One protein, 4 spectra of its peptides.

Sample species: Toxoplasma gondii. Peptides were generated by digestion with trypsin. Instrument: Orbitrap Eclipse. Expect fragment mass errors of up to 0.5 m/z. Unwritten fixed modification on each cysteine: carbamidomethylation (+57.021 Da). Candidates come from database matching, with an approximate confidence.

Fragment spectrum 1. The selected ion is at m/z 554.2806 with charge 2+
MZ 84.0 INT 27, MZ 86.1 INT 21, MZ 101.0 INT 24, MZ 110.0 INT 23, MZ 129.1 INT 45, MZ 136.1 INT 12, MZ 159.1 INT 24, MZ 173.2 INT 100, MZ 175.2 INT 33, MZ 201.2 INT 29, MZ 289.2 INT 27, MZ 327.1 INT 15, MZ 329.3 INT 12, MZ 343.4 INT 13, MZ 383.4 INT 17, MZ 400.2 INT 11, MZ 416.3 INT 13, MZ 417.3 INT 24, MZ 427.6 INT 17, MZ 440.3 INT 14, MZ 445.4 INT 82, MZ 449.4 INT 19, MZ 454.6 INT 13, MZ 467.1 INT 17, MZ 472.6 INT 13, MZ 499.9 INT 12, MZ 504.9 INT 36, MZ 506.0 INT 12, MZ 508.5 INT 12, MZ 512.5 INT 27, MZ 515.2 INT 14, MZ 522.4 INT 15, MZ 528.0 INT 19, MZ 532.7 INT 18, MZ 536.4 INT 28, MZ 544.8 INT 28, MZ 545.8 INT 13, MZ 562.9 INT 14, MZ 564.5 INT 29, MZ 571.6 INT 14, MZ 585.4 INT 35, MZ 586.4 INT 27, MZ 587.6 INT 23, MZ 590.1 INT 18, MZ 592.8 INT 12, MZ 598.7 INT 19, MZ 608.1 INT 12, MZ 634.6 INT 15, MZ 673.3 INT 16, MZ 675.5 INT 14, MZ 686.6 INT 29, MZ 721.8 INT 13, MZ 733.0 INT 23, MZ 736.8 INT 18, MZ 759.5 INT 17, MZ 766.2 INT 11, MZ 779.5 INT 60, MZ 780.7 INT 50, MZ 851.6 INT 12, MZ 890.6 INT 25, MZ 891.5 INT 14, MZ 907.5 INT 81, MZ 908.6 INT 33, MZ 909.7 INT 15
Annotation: 175.2 -> y1 | 289.2 -> y3 | 417.3 -> y4 | 564.5 -> y5 | 779.5 -> y7 | 907.5 -> y8 | 201.2 -> b2 | 329.3 -> b3 | 416.3 -> b4 | 445.4 -> y8-H2O++ | 673.3 -> b6-H2O | 173.2 -> a2 | 908.6 -> y8 13C
Rank 1: TVQSQFQGGR (confidence 0.99)

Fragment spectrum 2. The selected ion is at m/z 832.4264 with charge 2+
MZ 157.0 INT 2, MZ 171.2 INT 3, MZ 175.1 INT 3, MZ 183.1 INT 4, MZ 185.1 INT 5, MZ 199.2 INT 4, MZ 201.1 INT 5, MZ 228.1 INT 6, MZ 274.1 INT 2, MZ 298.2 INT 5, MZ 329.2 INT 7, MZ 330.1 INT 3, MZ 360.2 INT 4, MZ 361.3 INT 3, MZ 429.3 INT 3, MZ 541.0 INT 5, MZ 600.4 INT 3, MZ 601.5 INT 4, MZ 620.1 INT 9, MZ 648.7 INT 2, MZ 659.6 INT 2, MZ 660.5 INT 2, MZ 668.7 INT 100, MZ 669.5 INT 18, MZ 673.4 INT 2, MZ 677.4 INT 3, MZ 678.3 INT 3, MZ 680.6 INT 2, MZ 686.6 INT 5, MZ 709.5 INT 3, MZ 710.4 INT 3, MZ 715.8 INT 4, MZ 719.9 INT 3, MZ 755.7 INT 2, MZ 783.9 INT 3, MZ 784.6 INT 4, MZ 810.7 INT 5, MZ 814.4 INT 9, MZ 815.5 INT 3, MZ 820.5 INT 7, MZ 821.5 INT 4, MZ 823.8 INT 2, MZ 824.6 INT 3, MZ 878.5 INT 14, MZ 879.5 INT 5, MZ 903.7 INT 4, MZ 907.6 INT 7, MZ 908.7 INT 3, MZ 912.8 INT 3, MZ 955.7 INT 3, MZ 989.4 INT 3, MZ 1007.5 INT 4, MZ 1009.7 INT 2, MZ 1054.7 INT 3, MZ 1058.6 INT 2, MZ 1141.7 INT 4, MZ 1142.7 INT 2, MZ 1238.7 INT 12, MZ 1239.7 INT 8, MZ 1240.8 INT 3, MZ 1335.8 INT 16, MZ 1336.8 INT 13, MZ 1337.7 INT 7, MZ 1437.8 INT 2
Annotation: 175.1 -> y1 | 820.5 -> y7 | 907.6 -> y8 | 1054.7 -> y9 | 1141.7 -> y10 | 1238.7 -> y11 | 620.1 -> y11++ | 1335.8 -> y12 | 668.7 -> y12++ | 228.1 -> b3 | 329.2 -> b4 | 821.5 -> y7 13C | 908.7 -> y8 13C | 1142.7 -> y10 13C | 1239.7 -> y11 13C | 1336.8 -> y12 13C
Rank 1: GAVTPPSFSPASLYNR (confidence 0.99)

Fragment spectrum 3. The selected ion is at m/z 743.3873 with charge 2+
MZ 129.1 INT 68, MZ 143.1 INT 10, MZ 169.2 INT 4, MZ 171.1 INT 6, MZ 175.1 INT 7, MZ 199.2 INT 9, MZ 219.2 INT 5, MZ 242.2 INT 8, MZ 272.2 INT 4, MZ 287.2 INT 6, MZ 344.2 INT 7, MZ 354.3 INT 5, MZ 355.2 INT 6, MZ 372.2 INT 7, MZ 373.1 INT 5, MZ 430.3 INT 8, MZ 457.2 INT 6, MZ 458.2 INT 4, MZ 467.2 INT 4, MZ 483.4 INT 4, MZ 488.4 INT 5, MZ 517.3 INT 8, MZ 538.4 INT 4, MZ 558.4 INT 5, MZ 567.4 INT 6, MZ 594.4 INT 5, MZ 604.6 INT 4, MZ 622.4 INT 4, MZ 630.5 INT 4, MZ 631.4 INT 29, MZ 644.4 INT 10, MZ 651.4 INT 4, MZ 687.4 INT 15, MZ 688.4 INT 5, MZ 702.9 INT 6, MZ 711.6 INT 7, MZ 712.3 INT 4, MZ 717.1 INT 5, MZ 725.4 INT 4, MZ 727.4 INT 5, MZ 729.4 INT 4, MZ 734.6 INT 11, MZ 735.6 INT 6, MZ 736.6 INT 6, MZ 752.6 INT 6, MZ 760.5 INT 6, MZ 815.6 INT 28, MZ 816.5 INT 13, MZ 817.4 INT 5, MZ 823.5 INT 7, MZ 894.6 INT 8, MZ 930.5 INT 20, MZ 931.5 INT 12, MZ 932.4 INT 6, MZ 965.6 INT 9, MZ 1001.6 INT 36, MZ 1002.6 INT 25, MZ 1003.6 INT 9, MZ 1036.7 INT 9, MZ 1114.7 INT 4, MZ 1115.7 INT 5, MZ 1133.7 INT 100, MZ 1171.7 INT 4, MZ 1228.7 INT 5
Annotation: 175.1 -> y1 | 430.3 -> y4 | 517.3 -> y5 | 630.5 -> y6 | 687.4 -> y7 | 815.6 -> y9 | 930.5 -> y10 | 1001.6 -> y11 | 1114.7 -> y12 | 1171.7 -> y13 | 1228.7 -> y14 | 171.1 -> b2 | 372.2 -> b5 | 354.3 -> b5-H2O | 467.2 -> b6-H2O | 538.4 -> b7-H2O | 143.1 -> a2 | 287.2 -> a4 | 344.2 -> a5 | 734.6 -> precursor-H2O++ | 688.4 -> y7 13C | 816.5 -> y9 13C | 931.5 -> y10 13C | 1002.6 -> y11 13C
Rank 1: GLSGGIADGAGLSGPTR (confidence 0.99)

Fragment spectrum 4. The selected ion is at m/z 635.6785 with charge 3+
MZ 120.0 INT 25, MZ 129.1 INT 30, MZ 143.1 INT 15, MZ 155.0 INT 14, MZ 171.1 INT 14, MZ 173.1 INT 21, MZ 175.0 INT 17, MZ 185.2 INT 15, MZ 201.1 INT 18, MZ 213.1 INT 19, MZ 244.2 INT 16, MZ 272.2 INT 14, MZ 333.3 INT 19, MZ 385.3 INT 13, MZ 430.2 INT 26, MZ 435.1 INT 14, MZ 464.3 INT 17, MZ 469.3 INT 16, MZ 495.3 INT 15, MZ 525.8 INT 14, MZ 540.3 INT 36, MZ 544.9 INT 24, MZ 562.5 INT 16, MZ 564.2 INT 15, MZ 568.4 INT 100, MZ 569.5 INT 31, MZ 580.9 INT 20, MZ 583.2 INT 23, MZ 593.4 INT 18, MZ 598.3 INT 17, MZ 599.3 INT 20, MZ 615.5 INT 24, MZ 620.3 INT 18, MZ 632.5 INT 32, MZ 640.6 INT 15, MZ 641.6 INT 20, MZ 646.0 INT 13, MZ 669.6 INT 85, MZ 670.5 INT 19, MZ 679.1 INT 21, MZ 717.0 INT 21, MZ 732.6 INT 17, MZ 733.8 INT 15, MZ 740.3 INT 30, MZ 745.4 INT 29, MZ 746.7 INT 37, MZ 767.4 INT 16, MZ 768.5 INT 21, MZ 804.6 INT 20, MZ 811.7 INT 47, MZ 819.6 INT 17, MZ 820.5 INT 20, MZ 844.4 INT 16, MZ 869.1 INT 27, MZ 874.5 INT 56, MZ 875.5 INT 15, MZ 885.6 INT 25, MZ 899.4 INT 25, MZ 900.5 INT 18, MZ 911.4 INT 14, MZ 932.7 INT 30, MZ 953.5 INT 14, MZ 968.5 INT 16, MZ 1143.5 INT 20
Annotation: 175.0 -> y1 | 272.2 -> y2 | 430.2 -> y4 | 745.4 -> y7 | 874.5 -> y8 | 1143.5 -> y11 | 669.6 -> y13++ | 143.1 -> b3++ | 568.4 -> b6 | 333.3 -> b7++ | 819.6 -> b9 | 932.7 -> b10 | 580.9 -> b12++ | 129.1 -> a1 | 569.5 -> b6 13C | 875.5 -> y8 13C
Rank 1: RAGGLIPPGLVEAEDSAPR (confidence 0.99)

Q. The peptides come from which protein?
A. Uncharacterized protein (TGME49_228150, S8F1C5).